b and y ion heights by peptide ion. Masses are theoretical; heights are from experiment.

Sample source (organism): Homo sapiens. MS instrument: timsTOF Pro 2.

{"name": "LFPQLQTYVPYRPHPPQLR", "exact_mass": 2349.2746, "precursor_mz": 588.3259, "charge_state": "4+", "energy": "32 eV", "peak_mz": [416.262, 513.314, 599.355, 610.367, 630.852, 680.386, 761.917, 812.441, 844.479, 876.471, 933.013, 997.042], "relInt": [38, 176, 469, 247, 1000, 356, 356, 389, 515, 381, 385, 339], "ion": ["y3", "y4", "b5", "y5", "y10(2+)", "y11(2+)", "y12(2+)", "y13(2+)", "y7", "y14(2+)", "y15(2+)", "y16(2+)"]}

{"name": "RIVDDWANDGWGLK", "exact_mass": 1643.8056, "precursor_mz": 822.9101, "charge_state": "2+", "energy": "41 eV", "peak_mz": [484.288, 503.298, 560.319, 599.315, 785.394, 860.426, 970.474, 1085.501, 1142.522, 1161.532, 1276.559, 1328.602], "relInt": [228, 706, 650, 1000, 167, 267, 278, 444, 233, 156, 344, 306], "ion": ["b4", "y4", "y5", "b5", "b6", "y8", "b8", "b9", "b10", "y10", "y11", "b11"]}

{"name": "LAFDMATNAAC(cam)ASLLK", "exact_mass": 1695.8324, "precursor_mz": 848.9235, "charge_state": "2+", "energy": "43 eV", "peak_mz": [260.197, 332.197, 373.281, 447.224, 460.313, 531.350, 578.264, 649.301, 691.381, 750.349, 762.418, 833.455, 864.392, 935.429, 947.498, 1048.546, 1119.583, 1250.623, 1324.566, 1365.650], "relInt": [287, 287, 283, 736, 349, 655, 368, 621, 165, 383, 759, 360, 215, 287, 1000, 755, 686, 169, 34, 126], "ion": ["y2", "b3", "y3", "b4", "y4", "y5", "b5", "b6", "y6", "b7", "y7", "y8", "b8", "b9", "y9", "y10", "y11", "y12", "b13", "y13"]}

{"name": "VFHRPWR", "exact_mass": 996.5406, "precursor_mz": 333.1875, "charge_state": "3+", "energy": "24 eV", "peak_mz": [307.680, 361.198, 376.209, 449.743, 458.251, 614.352, 637.357], "relInt": [318, 332, 339, 623, 1000, 402, 315], "ion": ["y4(2+)", "y2", "y5(2+)", "y6(2+)", "y3", "y4", "b5"]}

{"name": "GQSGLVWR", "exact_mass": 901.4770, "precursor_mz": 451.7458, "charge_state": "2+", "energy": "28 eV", "peak_mz": [361.198, 443.225, 460.267, 573.351, 630.372, 717.404], "relInt": [1000, 989, 578, 600, 989, 689], "ion": ["y2", "b5", "y3", "y4", "y5", "y6"]}

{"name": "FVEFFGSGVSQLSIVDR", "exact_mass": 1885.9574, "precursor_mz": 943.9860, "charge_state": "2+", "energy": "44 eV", "peak_mz": [376.187, 389.214, 523.255, 702.414, 1073.595, 1160.627, 1217.648], "relInt": [147, 400, 1000, 787, 586, 320, 640], "ion": ["b3", "y3", "b4", "y6", "y10", "y11", "y12"]}

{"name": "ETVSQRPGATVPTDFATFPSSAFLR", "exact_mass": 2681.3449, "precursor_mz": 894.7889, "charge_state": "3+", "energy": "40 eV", "peak_mz": [330.166, 389.216, 428.220, 462.751, 463.738, 506.309, 514.262, 548.793, 563.796, 593.341, 612.323, 622.327, 662.846, 680.373, 701.358, 720.360, 777.425, 778.891, 793.894, 798.410, 828.425, 829.413, 855.432, 879.936, 914.467, 924.494, 926.469, 953.471, 991.505, 1001.997, 1025.542, 1027.517, 1045.513, 1069.555, 1096.579, 1124.548, 1126.585, 1177.100, 1226.635, 1243.647, 1324.686, 1358.674, 1439.713, 1459.722, 1556.774], "relInt": [262, 249, 201, 500, 179, 242, 186, 156, 174, 163, 244, 416, 165, 183, 317, 260, 1000, 104, 321, 122, 165, 351, 115, 113, 72, 475, 149, 281, 79, 267, 138, 138, 124, 122, 102, 48, 448, 20, 190, 48, 152, 156, 115, 100, 70], "ion": ["b3", "y7(2+)", "b8(2+)", "y8(2+)", "b9(2+)", "y4", "b10(2+)", "y10(2+)", "b11(2+)", "y5", "b12(2+)", "y11(2+)", "b13(2+)", "y6", "b6", "b14(2+)", "y7", "y14(2+)", "b15(2+)", "b7", "y15(2+)", "b16(2+)", "b8", "b17(2+)", "y17(2+)", "y8", "b9", "b18(2+)", "y19(2+)", "b19(2+)", "y9", "b10", "b20(2+)", "y20(2+)", "y10", "b22(2+)", "b11", "y22(2+)", "y23(2+)", "y11", "b13", "y12", "b14", "y13", "y14"]}

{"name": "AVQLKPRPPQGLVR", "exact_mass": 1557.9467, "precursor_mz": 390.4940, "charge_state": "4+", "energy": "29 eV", "peak_mz": [299.171, 335.206, 387.271, 444.293, 494.309, 510.309, 558.338, 572.352, 574.357, 630.899, 669.404, 694.928, 766.457], "relInt": [498, 277, 281, 292, 351, 417, 203, 92, 1000, 410, 258, 78, 288], "ion": ["b3", "y6(2+)", "y3", "y4", "b9(2+)", "y9(2+)", "b10(2+)", "y5", "y10(2+)", "y11(2+)", "y6", "y12(2+)", "y7"]}